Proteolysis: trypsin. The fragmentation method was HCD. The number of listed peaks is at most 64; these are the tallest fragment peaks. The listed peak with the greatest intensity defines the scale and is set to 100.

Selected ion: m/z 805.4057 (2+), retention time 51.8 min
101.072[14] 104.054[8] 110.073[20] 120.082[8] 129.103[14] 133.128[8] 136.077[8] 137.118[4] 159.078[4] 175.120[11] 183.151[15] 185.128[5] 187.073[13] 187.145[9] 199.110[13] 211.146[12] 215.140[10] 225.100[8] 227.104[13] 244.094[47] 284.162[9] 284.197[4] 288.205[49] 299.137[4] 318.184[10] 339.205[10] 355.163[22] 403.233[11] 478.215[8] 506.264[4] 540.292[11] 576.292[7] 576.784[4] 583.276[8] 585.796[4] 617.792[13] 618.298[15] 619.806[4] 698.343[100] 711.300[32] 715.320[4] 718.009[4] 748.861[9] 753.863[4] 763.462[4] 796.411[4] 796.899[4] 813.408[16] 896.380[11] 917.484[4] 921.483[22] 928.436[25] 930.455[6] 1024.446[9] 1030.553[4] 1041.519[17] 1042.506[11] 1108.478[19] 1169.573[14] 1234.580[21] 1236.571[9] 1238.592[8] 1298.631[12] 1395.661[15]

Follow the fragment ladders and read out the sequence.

The precursor ion at m/z 805.4057 carries charge 2+, so its neutral mass is 1608.797 Da.

y ladder from the C-terminus, baseline water + proton = 19.018:
y1 175.120: +156.102 = R
y2 288.205: +113.085 = L/I
y3 403.233: +115.028 = D
y4 540.292: +137.059 = H
y6 813.408: +273.116 = a gap consistent with C(+57.02) + L/I, or S + W
y7 928.436: +115.028 = D
y8 1041.519: +113.083 = L/I
y9 1169.573: +128.054 = Q
y10 1298.631: +129.058 = E
End of the y ladder to MH+: 311.17 = a gap (residues unknown)

That gives <gap 311.17>EQLD<gap 273.116>HDLR; these steps do not settle the rest. Any L could be I.

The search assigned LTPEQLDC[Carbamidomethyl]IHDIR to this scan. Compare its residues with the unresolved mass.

Gap 311.17 -> LTP (311.185)
Gap 273.116 -> C[Carbamidomethyl]I (273.115)
Whole peptide: calculated 1608.793 Da, measured 1608.797.

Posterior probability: 0.90
Peak annotations:
  175.12 y1 +R
  288.21 y2 +I
  403.23 y3 +D
  540.29 y4 +H
  813.41 y6 +C[Carbamidomethyl]I
  928.44 y7 +D
  1041.52 y8 +L
  1169.57 y9 +Q
  1298.63 y10 +E
  698.34 y11++ +P
  748.86 y12++ +T
  215.14 b2 +LT
  576.29 y9-H2O++
  576.78 y9-NH3++
  187.15 a2
  284.20 a3
  796.41 precursor-H2O++
  796.90 precursor-NH3++
  199.11 int. TP
  227.10 int. PE
  355.16 int. PEQ
  583.28 int. PEQLD
  101.07 imm Q
  110.07 imm H